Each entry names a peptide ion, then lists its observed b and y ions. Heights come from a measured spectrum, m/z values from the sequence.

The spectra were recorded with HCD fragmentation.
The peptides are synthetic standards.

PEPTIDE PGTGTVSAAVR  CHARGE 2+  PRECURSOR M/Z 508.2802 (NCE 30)
[
155.081	500 <b2>;
175.119	140 <y1>;
256.129	250 <b3>;
274.187	30 <y2>;
313.151	90 <b4>;
345.224	70 <y3>;
414.198	70 <b5>;
416.262	120 <y4>;
431.243	20 <y9(2+)>;
503.294	669 <y5>;
513.267	40 <b6>;
600.299	50 <b7>;
602.362	460 <y6>;
703.410	280 <y7>;
760.431	619 <y8>;
861.479	609 <y9>;
918.500	999 <y10>
]

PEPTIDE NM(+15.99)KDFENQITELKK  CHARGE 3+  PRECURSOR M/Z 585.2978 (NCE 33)
[
147.113	150 <y1>;
275.208	190 <y2>;
309.695	30 <y5(2+)>;
366.237	30 <y6(2+)>;
388.292	190 <y3>;
390.181	100 <b3>;
391.163	60 <b6(2+)>;
448.184	160 <b7(2+)>;
487.287	30 <y8(2+)>;
505.208	90 <b4>;
512.214	90 <b8(2+)>;
517.334	140 <y4>;
618.382	999 <y5>;
619.280	20 <b10(2+)>;
625.343	20 <y10(2+)>;
652.276	100 <b5>;
682.856	60 <y11(2+)>;
731.466	440 <y6>;
781.319	240 <b6>;
859.525	90 <y7>;
895.361	120 <b7>;
973.568	60 <y8>;
1023.420	110 <b8>
]

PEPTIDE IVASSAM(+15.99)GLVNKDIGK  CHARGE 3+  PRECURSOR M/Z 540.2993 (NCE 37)
[
147.113	360 <y1>;
159.113	50 <y3(2+)>;
204.134	70 <y2>;
213.160	629 <b2>;
284.197	80 <b3>;
458.261	60 <b5>;
472.282	30 <y9(2+)>;
545.800	210 <y10(2+)>;
560.340	170 <y5>;
581.318	180 <y11(2+)>;
624.834	190 <y12(2+)>;
668.350	190 <y13(2+)>;
674.383	599 <y6>;
703.869	310 <y14(2+)>;
733.355	90 <b8>;
773.452	829 <y7>;
886.536	180 <y8>;
943.557	999 <y9>;
1090.593	260 <y10>;
1161.630	90 <y11>;
1248.662	70 <y12>;
1335.694	40 <y13>
]

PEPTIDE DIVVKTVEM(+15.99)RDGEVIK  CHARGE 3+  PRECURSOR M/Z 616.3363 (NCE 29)
[
147.113	400 <y1>;
229.118	859 <b2>;
260.197	140 <y2>;
328.187	679 <b3>;
359.265	80 <y3>;
427.255	150 <b4>;
482.250	250 <y8(2+)>;
545.329	80 <y5>;
596.306	90 <y10(2+)>;
646.829	440 <y11(2+)>;
680.350	90 <b12(2+)>;
710.877	829 <y12(2+)>;
744.872	240 <b13(2+)>;
760.411	999 <y13(2+)>;
794.406	350 <b14(2+)>;
809.945	819 <y14(2+)>;
850.948	200 <b15(2+)>;
884.509	90 <b8>
]

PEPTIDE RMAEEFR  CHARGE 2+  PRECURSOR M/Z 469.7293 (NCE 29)
[
175.119	569 <y1>;
288.149	20 <b2>;
322.187	629 <y2>;
359.186	70 <b3>;
451.230	190 <y3>;
488.229	360 <b4>;
580.273	50 <y4>;
617.271	999 <b5>;
651.310	340 <y5>;
764.340	320 <b6>;
782.350	589 <y6>
]

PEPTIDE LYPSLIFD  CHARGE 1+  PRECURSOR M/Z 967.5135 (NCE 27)
[
277.155	130 <b2>;
281.113	140 <y2>;
461.239	130 <b4>;
574.324	480 <b5>;
687.408	390 <b6>;
691.366	999 <y6>;
854.429	100 <y7>
]

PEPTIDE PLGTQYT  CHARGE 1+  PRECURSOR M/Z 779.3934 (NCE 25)
[
268.166	210 <b3>;
369.213	290 <b4>;
411.187	140 <y3>;
497.272	869 <b5>;
660.335	999 <b6>
]

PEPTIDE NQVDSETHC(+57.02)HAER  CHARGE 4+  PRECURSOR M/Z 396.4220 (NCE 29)
[
175.119	240 <y1>;
243.109	260 <b2>;
256.632	30 <y4(2+)>;
270.454	100 <y6(3+)>;
304.136	270 <y7(3+)>;
336.648	210 <y5(2+)>;
342.177	30 <b3>;
375.199	350 <y3>;
376.161	500 <y9(3+)>;
405.177	839 <y6(2+)>;
414.504	689 <y10(3+)>;
455.701	979 <y7(2+)>;
456.196	380 <b8(2+)>;
512.258	260 <y4>;
520.222	330 <y8(2+)>;
563.738	819 <y9(2+)>;
621.252	999 <y10(2+)>;
672.288	569 <y5>;
673.279	150 <b6>;
809.347	140 <y6>;
910.395	50 <y7>
]

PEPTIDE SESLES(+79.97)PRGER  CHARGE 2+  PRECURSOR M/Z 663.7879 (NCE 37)
[
175.119	829 <y1>;
217.082	939 <b2>;
304.114	659 <b3>;
304.162	60 <y2>;
307.672	999 <y5(2+)>;
361.183	350 <y3>;
417.198	50 <b4>;
512.235	40 <y8(2+)>;
614.337	320 <y5>;
781.335	50 <y6>
]

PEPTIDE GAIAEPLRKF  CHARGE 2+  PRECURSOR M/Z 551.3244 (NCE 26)
[
129.066	30 <b2>;
166.086	50 <y1>;
242.150	460 <b3>;
294.181	40 <y2>;
313.187	290 <b4>;
330.713	80 <y5(2+)>;
395.235	40 <y6(2+)>;
430.753	340 <y7(2+)>;
442.230	210 <b5>;
450.282	40 <y3>;
468.785	20 <b9(2+)>;
487.295	490 <y8(2+)>;
522.814	70 <y9(2+)>;
563.366	20 <y4>;
660.419	999 <y5>;
789.462	350 <y6>;
808.468	40 <b8>;
860.499	490 <y7>;
973.583	30 <y8>
]

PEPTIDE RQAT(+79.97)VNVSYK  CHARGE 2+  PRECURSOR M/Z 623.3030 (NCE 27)
[
147.113	719 <y1>;
285.167	180 <b2>;
310.176	799 <y2>;
356.204	90 <b3>;
397.208	999 <y3>;
425.203	130 <b7(2+)>;
496.277	200 <y4>;
537.218	120 <b4>;
610.320	390 <y5>;
636.286	130 <b5>;
709.388	829 <y6>;
750.329	460 <b6>;
849.398	599 <b7>;
936.430	330 <b8>;
1099.493	370 <b9>
]

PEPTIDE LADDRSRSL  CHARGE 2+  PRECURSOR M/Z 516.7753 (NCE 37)
[
132.102	40 <y1>;
185.128	70 <b2>;
219.134	30 <y2>;
309.688	190 <y5(2+)>;
367.201	440 <y6(2+)>;
375.235	10 <y3>;
407.712	130 <b7(2+)>;
424.715	50 <y7(2+)>;
451.228	50 <b8(2+)>;
460.233	999 <y8(2+)>;
462.267	60 <y4>;
571.283	10 <b5>;
814.417	100 <b7>
]